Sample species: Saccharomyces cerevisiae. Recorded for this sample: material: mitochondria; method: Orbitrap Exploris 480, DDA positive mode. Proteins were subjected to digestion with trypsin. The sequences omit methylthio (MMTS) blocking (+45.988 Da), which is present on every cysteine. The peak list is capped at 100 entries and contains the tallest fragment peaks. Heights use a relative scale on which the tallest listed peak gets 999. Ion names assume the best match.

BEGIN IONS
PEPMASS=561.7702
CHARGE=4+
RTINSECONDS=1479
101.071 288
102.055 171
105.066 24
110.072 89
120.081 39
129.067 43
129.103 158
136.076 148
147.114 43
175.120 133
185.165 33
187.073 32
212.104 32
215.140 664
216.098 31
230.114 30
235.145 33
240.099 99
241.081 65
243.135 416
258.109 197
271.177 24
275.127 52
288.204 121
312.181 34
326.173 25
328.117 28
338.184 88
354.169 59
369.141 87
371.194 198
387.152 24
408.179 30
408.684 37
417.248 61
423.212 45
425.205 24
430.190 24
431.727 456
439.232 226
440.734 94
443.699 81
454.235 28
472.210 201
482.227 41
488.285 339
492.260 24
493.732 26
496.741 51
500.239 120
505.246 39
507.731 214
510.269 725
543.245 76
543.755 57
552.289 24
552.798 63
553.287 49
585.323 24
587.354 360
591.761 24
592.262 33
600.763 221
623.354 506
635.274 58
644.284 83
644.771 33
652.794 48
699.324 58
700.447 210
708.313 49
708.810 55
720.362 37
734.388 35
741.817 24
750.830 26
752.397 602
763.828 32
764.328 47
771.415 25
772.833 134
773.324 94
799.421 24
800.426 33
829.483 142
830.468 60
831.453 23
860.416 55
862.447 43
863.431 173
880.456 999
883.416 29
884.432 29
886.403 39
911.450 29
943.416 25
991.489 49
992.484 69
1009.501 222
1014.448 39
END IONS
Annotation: 175.120 = y1 +R | 288.204 = y2 +I | 417.248 = y3 +E | 488.285 = y4 +A | 587.354 = y5 +V | 700.447 = y6 +L | 829.483 = y7 +E | 275.127 = b2 +HH | 408.179 = b7++ | 886.403 = b8 +A | 443.699 = b8++ | 943.416 = b9 +G | 472.210 = b9++ | 1014.448 = b10 +A | 507.731 = b10++ | 543.245 = b11++ +A | 600.763 = b12++ +D | 644.284 = b13++ +S | 708.313 = b14++ +Q | 772.833 = b15++ +E | 271.177 = y2-NH3 | 591.761 = b12-H2O++ | 635.274 = b13-H2O++ | 763.828 = b15-H2O++ | 764.328 = b15-NH3++ | 258.109 = internal-AAD | 371.194 = internal-QEL | 101.071 = imm Q | 102.055 = imm E | 110.072 = imm H | 592.262 = b12-H2O++ M+1 | 708.810 = b14++ M+1
Hits:
1. HHHTSTNAGAADSQELVAEIR (prob. 90%)
Modifications: none | Elemental formula: C92H146N32O34 | Theoretical neutral mass: 2243.0679 Da | Precursor neutral mass: 2243.052 Da | Order taken from the database: H3-N7